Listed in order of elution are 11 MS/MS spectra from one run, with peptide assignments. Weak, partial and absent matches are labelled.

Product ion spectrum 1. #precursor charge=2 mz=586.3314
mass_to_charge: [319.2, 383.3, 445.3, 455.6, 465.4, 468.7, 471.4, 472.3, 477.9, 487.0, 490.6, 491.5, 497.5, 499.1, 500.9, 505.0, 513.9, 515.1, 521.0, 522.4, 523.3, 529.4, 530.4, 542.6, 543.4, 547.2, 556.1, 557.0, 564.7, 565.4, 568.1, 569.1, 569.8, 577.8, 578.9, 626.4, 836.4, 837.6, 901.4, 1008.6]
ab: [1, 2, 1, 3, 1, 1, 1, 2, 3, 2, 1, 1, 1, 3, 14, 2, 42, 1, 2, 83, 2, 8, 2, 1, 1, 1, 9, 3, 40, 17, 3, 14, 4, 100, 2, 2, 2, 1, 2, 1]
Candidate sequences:
* (+43.01)-ARSREPITAK (confidence 75%)
Precursor neutral mass: 1170.648 Da
Assigned peaks:
ion	m/z
b8++	477.9

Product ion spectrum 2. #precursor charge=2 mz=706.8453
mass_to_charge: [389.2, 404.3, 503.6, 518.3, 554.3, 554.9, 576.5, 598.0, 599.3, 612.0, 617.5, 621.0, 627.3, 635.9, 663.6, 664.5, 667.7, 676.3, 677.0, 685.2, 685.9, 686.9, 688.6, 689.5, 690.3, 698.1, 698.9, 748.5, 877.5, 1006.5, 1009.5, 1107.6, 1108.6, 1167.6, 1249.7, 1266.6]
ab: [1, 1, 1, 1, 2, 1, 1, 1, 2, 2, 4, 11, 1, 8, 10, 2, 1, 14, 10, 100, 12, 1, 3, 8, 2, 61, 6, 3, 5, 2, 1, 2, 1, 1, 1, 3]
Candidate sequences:
* (+43.01)-VYTEEMGRTGVK (confidence 85%)
PTMs: carbamylation on the N-terminus
Monoisotopic mass: 1411.6766 Da
Precursor mass error: -0.4 ppm
Bond coverage: 9 of 11
From protein: HTH-type transcriptional repressor MelR (melR, O34829)
Organism: Bacillus subtilis
Precursor neutral mass: 1411.676 Da
Assigned peaks:
ion	m/z
y4+	404.3
y6+ +GR	617.5
y7+ +M	748.5
y8+ +E	877.5
y9+ +E	1006.5
y10+ +T	1107.6
y10++	554.3
y11++ +Y	635.9
b8+	1009.5
b10+ +TG	1167.6
b11+ +V	1266.6
b4-H2O+	518.3
p-H2O++	698.1
y10+ isotope	1108.6

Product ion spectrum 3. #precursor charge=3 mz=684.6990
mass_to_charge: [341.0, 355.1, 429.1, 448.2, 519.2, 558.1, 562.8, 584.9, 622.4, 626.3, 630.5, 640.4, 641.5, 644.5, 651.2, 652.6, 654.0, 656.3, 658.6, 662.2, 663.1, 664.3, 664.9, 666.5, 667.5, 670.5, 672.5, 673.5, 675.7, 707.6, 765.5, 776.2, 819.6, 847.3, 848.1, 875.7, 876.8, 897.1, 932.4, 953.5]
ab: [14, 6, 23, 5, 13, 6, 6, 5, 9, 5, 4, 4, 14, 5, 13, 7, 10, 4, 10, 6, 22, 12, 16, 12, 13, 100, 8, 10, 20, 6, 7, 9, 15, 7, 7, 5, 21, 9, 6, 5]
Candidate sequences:
* (+43.01)-SGLNSHISVRQGDGLEVIK (confidence 80%)
Precursor neutral mass: 2051.075 Da
Assigned peaks:
ion	m/z
y6+	658.6
y10++	558.1
y12++ +SV	651.2
y13++ +I	707.6
y14++ +H	776.2
y15++ +S	819.6
y16++ +N	876.8
b17++	897.1
b18++ +I	953.5
y17+++ or b6-NH3+	622.4
y18+++ or y6-NH3+	641.5

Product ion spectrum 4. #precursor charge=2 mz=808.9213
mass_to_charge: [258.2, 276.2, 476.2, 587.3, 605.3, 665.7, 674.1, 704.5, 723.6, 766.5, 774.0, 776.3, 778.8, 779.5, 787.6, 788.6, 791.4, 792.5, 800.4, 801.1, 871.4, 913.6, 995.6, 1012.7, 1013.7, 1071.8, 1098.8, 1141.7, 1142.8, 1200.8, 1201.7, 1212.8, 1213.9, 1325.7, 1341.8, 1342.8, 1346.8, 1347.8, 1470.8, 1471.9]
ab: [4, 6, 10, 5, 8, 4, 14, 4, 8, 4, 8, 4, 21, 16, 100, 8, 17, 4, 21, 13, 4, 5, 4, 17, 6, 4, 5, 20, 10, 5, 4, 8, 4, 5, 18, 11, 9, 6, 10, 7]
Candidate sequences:
* (+43.01)-QVPFRELVEAEEK (confidence 90%)
PTMs: carbamylation on the N-terminus
Monoisotopic mass: 1615.8206 Da
Precursor mass error: +4.6 ppm
Bond coverage: 8 of 12
From protein: Adenylosuccinate lyase (purB, P12047)
Organism: Bacillus subtilis
Precursor neutral mass: 1615.828 Da
Assigned peaks:
ion	m/z
y2+ +EK	276.2
y4+ +AE	476.2
y5+ +E	605.3
y6+ +V	704.5
y11+	1346.8
y11++	674.1
y12++ +V	723.6
b7+	913.6
b8+ +V	1012.7
b9+ +E	1141.7
b10+ +A	1212.8
b11+ +E	1341.8
b12+ +E	1470.8
y2-H2O+	258.2
y5-H2O+	587.3
b8-NH3+	995.6
b8+ isotope	1013.7
b9+ isotope	1142.8
b10+ isotope	1213.9
b11+ isotope	1342.8
y11+ isotope	1347.8
b12+ isotope	1471.9

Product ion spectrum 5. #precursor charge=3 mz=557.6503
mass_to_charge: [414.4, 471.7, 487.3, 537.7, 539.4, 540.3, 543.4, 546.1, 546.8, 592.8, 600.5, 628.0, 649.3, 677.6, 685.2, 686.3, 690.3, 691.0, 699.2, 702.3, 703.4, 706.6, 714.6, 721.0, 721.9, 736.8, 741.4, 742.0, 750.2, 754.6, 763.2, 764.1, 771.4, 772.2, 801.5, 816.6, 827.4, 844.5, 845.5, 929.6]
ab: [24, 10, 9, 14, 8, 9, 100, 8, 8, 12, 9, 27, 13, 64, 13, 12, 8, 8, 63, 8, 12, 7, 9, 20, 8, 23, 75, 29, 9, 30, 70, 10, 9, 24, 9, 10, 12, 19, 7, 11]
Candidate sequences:
* (+43.01)-RGVMIEDIARIVQK (confidence 75%)
Precursor neutral mass: 1669.929 Da
Assigned peaks:
ion	m/z
y6+	714.6
y7+ +I	827.4
y8++ +D	471.7
y13++	736.8
b5+	600.5
b7+ +ED	844.5
b12++	699.2
b13++ +Q	763.2
y4+ or b4+	487.3
b10++ or y10++	592.8
b11++ or y11-H2O++	649.3
b7+ isotope	845.5

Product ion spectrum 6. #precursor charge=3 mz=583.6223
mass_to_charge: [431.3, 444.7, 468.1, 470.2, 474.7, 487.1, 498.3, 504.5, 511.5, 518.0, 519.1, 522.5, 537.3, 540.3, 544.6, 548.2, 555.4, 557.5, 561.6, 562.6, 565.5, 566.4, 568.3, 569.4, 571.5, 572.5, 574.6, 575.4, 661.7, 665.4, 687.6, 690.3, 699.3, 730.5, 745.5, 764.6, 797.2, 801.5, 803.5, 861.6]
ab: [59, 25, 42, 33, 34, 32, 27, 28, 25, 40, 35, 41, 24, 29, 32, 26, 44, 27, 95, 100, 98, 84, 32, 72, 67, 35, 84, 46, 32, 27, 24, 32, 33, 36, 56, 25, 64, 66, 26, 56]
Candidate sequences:
* (+57.02)-ALDMLEASPVQGFDAK (confidence 35%)
Precursor neutral mass: 1747.845 Da
Assigned peaks:
ion	m/z
y5+	537.3
y6+ +Q	665.4
y7+ +V	764.6
y8+ +P	861.6
y8++	431.3
y9++ +S	474.7
b6+	730.5
b7+ +A	801.5
b8++ +S	444.7

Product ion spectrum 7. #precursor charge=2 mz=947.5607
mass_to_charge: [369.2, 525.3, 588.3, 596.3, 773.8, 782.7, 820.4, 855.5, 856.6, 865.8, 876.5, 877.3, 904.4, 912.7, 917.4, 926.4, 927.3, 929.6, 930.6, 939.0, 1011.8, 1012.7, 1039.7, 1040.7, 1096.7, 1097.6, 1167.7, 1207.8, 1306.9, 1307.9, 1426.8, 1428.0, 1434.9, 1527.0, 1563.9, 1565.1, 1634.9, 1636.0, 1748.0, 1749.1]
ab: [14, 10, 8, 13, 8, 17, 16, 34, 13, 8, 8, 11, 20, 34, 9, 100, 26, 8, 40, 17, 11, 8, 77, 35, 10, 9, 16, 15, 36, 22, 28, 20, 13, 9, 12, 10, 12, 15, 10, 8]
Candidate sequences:
* (+43.01)-VILVGGSTRIPAVQEAIK (confidence 90%)
PTMs: carbamylation on the N-terminus
Monoisotopic mass: 1893.1047 Da
Precursor mass error: +1.1 ppm
Bond coverage: 12 of 17
From protein: Chaperone protein DnaK (dnaK, P17820)
Organism: Bacillus subtilis
Precursor neutral mass: 1893.107 Da
Assigned peaks:
ion	m/z
y5+	588.3
y8+ +PAV	855.5
y14+	1426.8
y17++ +ILV	876.5
b3+ +(+43.01)-VIL	369.2
b5+ +VG	525.3
b9+	926.4
b10+ +I	1039.7
b12+ +PA	1207.8
b13+ +V	1306.9
b14+ +Q	1434.9
b15+ +E	1563.9
b15++	782.7
b16+ +A	1634.9
b17+ +I	1748.0
y8+ isotope	856.6
b9+ isotope	927.3
b10+ isotope	1040.7
b13+ isotope	1307.9
y14+ isotope	1428.0
b15+ isotope	1565.1
b16+ isotope	1636.0
b17+ isotope	1749.1

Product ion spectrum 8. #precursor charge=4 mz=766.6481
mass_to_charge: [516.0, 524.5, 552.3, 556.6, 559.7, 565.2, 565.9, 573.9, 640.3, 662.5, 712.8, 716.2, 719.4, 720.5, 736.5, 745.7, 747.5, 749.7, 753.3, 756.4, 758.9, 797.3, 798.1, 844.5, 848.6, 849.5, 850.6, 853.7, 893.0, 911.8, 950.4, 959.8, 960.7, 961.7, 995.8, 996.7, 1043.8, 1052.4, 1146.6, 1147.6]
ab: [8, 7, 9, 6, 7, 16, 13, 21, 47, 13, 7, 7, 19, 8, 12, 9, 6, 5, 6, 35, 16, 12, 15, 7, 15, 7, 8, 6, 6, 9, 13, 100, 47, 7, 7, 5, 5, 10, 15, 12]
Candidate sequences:
* (+43.01)-TDKQC(+57.02)RTNVPNIYAIGDIIEGPPLAHK (confidence 55%)
* TDK(+43.01)QC(+57.02)RTNVPNIYAIGDIIEGPPLAHK (confidence 15%)
These differ only in where the modification sits.
Precursor neutral mass: 3062.563 Da
Assigned peaks under the best match:
ion	m/z
y6+	662.5
y7+ +G	719.4
y8+ +E	848.6
y14++	716.2
y18++	959.8
y18+++	640.3
y24+++	893.0
b8++	524.5
b9+ +V	1146.6
b9++	573.9
b17++	995.8
b18++ +I	1052.4
y7+ isotope	720.5
y8+ isotope	849.5
b9+ isotope	1147.6

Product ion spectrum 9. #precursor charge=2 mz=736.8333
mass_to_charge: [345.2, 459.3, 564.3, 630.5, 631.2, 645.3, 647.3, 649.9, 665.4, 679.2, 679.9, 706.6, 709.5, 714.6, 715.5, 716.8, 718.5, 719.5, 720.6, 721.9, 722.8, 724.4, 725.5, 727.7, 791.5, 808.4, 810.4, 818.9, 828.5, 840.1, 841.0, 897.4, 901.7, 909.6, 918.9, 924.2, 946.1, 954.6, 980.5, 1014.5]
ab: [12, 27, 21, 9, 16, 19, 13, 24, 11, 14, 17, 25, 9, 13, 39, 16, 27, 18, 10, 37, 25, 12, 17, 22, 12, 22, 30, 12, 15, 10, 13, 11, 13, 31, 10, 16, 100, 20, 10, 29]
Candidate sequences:
* (+43.01)-MQNFTYWNPTK (confidence 90%)
PTMs: carbamylation on the N-terminus
Monoisotopic mass: 1471.6554 Da
Precursor mass error: -2.3 ppm
Bond coverage: 6 of 10
From protein: Probable NADH-dependent butanol dehydrogenase 1 (yugJ, O05239)
Organism: Bacillus subtilis
Precursor neutral mass: 1471.652 Da
Assigned peaks:
ion	m/z
y3+ +PTK	345.2
y4+ +N	459.3
y5+ +W	645.3
y6+ +Y	808.4
y7+ +T	909.6
y10++ +QNF	649.9
b4+	564.3
b5+ +T	665.4
b6+ +Y	828.5
b7+ +W	1014.5
b5-H2O+	647.3
b6-H2O+	810.4
p-H2O++	727.7

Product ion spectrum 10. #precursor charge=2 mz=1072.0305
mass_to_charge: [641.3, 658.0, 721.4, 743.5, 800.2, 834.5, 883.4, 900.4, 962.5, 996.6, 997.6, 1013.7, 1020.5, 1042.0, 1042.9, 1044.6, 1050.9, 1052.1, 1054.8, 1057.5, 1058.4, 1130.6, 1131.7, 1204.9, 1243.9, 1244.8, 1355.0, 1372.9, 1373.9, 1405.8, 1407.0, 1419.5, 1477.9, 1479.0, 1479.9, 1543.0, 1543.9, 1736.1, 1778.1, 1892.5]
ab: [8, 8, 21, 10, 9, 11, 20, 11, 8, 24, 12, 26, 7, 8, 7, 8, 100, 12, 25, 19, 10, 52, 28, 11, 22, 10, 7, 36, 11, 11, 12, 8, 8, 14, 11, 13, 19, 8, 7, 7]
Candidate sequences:
* (+43.01)-HADSFGIELPAGAISVDWSK (confidence 35%)
Precursor neutral mass: 2142.046 Da
Assigned peaks:
ion	m/z
y6+	721.4
y7+ +I	834.5
y9+ +GA	962.5
y11+ +PA	1130.6
y12+ +L	1243.9
y13+ +E	1372.9
y15+ +GI	1543.0
b8+	900.4
b9+ +L	1013.7
y13-H2O+	1355.0
b6-NH3+	641.3
b9-NH3+	996.6
a7+ or y14++	743.5
b9-NH3+ isotope	997.6
y11+ isotope	1131.7
y12+ isotope	1244.8
y13+ isotope	1373.9

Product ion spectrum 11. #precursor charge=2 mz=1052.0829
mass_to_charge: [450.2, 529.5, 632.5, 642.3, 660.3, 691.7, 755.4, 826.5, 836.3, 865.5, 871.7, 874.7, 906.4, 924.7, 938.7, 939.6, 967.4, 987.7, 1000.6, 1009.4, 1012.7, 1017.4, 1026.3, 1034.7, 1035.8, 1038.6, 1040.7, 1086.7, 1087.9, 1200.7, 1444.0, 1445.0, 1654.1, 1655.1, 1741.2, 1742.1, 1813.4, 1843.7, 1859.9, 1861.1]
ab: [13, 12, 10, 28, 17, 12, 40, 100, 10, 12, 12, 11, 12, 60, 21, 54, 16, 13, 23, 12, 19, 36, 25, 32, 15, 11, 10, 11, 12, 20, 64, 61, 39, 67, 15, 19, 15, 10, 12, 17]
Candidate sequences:
* (+57.02)-SFASPLPFIVISELMGIPK (confidence 35%)
Precursor neutral mass: 2102.151 Da
Assigned peaks:
ion	m/z
y8+	874.7
y9+ +I	987.7
y10+ +V	1086.7
y13+ +PFI	1444.0
y15+ +PL	1654.1
y16+ +S	1741.2
b4+	450.2
b6+ +PL	660.3
b9+ +PFI	1017.4
b17+	1859.9
b5-H2O+	529.5
b6-H2O+	642.3
a6+	632.5
y13+ isotope	1445.0
y16+ isotope	1742.1
b17+ isotope	1861.1

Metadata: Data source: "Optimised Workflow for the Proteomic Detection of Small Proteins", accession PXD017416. Species: Bacillus subtilis subsp. subtilis str. 168. Sample details: strain: 168 trp+; material: cells; extract: Lys-C digest; method: LTQ Orbitrap Elite, CID. Fragmentation by CID. Fragments were measured at unit resolution, so match them within 0.5 m/z.